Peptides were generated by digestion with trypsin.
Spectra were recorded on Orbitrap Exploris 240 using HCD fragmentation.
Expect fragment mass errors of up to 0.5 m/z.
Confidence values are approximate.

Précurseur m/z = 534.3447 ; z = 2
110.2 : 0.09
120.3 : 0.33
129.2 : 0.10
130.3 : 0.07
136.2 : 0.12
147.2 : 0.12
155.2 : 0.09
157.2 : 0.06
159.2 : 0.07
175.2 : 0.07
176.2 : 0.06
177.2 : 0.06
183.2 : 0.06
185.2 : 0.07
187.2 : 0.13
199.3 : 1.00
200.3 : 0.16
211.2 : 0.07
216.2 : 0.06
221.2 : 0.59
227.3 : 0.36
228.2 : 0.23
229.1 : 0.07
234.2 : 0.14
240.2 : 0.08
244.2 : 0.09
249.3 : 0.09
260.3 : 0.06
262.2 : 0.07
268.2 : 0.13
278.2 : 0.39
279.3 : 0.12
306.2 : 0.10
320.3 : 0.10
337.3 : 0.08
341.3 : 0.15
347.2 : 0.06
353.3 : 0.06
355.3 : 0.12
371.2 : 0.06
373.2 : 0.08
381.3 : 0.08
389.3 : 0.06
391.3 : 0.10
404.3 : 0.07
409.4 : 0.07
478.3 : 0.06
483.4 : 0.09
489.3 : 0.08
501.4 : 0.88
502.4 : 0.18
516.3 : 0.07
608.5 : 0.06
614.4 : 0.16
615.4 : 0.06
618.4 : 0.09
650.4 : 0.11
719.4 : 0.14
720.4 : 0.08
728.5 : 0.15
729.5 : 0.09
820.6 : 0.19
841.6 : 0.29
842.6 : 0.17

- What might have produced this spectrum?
  IILNLPGISK (prob. 99%)

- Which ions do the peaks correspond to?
  199.3 -> a2 | 501.4 -> y5 | 227.3 -> b2 | 841.6 -> y8 | 502.4 -> y5 13C | 842.6 -> y8 13C | 614.4 -> y6 | 728.5 -> y7 | 234.2 -> y2 | 147.2 -> y1 | 129.2 -> y1-18 | 729.5 -> y7 13C | 483.4 -> y5-18 | 404.3 -> y4 | 216.2 -> y2-18 | 615.4 -> y6 13C | 347.2 -> y3

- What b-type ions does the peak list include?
  b2.

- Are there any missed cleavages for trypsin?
  No.

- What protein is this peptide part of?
  Vesicle transport protein GOT1B (412806, A0A7M7R693), residues 117 to 126.